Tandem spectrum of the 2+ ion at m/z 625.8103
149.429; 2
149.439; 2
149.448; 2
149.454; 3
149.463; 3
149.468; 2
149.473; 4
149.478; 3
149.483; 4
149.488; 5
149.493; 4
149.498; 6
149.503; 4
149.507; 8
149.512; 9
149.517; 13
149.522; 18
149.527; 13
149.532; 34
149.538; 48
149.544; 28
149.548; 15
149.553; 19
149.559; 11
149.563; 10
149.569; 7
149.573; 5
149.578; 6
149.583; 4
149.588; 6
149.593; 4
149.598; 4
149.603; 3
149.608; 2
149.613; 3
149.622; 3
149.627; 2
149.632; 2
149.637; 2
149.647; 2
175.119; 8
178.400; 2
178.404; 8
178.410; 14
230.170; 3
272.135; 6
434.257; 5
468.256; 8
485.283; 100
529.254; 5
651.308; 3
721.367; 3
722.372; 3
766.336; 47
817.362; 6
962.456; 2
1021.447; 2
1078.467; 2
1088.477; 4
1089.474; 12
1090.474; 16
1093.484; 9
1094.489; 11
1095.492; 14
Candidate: [TMTpro]-EGC[Carbamidomethyl]DPVNR, 95%
Elemental formula: C44[13C]7H84N14[15N]2O18S
Precursor mass error: +1.2 ppm
Bond coverage: 5 of 7
Source protein: Prolyl endopeptidase (PREP, P48147)
Position in protein: 253-260
Order not shown by the fragments: G2-C3, P5-V6
Peak assignments:
175.119: y1
485.283: y4
817.362: y7
434.257: b1
651.308: b3
766.336: b4
962.456: b6
272.135: y2-NH3
468.256: y4-NH3

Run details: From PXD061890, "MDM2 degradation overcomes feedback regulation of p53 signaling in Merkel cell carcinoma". Derived from Homo sapiens. The peptides result from digestion with trypsin. The measurements used Orbitrap Fusion Lumos as the mass spectrometer and HCD for fragmentation.